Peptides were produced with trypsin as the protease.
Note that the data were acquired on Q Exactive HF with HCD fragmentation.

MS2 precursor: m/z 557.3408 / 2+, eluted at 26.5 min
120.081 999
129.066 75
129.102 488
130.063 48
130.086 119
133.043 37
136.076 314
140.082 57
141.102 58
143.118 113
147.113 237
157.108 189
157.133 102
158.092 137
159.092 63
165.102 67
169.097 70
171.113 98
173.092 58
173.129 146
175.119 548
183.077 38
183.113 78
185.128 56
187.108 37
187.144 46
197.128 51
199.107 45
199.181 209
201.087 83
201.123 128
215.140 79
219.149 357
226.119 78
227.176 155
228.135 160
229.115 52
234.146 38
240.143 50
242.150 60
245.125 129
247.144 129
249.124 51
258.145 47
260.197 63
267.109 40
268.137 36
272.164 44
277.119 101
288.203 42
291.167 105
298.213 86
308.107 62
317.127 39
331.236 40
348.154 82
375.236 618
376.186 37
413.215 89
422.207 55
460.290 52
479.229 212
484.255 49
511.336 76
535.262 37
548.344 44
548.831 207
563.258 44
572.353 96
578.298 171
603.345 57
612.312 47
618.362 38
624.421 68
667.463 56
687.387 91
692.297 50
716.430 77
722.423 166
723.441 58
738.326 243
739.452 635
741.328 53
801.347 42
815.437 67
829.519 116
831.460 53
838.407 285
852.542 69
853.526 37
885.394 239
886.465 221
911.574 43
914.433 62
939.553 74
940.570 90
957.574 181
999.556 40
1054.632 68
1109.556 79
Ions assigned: y1 175.119; y3 375.236; y5 603.345; y6 716.430; y7 829.519; y8 957.574; b4 511.336; b5 624.421; b6 739.452; y1-H2O 157.108; y1-NH3 158.092; y2-NH3 245.125; b6-NH3 722.423; p-NH3(2+) 548.831
Sequence: RQLILDLSR
Confidence: confident, 99%
Lower-ranked matches: n/a
Mods: none
Theoretical neutral mass: 1112.6666 Da
Explained intensity: 26%
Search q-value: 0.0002
Stretches of unproven order: L7-S8
Likely also present: AGVFC[Carbamidomethyl]VGMGSK [z=2] - b2 129.066; y1 147.113; b3 228.135; y2 234.146; y3 291.167; y4 422.207; y5 479.229; y6 578.298; y7 738.326; y8 885.394